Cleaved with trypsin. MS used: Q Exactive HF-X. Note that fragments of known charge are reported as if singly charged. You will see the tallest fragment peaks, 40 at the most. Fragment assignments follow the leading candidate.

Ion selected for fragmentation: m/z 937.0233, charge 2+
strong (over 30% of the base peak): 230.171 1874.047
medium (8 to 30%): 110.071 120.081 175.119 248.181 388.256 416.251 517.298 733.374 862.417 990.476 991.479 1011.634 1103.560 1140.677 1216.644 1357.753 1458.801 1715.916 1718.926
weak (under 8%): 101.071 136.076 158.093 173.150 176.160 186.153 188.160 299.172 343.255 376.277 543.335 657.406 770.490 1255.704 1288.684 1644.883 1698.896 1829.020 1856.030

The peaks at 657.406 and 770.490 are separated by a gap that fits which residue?
Taking the difference yields 113.084, in agreement with leucine or isoleucine (L/I), residue mass 113.084.

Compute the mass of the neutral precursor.
1872.032 Da, where the mass equals 2 times (m/z − 1.00728).

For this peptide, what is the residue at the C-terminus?
Residue: arginine (R).

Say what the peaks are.
175.119 = y_1 | 657.406 = y_6 | 770.490 = y_7 | 1011.634 = y_9 | 1140.677 = y_10 | 1255.704 = y_11 | 416.251 = b_1 | 517.298 = b_2 | 733.374 = b_4 | 862.417 = b_5 | 990.476 = b_6 | 1103.560 = b_7 | 1216.644 = b_8 | 158.093 = y_1-NH3 | 388.256 = a_1 | 299.172 = internal AVQ | 101.071 = imm. Q | 230.171 = whole tag

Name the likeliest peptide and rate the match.
(tmt)-WTTDEQLLAVQAIR
ID confidence: firm
Alternative assignments: n/a

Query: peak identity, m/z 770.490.
The peak at m/z 770.490 belongs to y_7, i.e. the last 7 residues (LAVQAIR), charge 1+.

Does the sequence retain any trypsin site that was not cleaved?
No.

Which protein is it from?
REST corepressor 2 (RCOR2, Q8IZ40), residues 332 to 345.

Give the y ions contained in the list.
y1, y6, y7, y9, y10 and y11.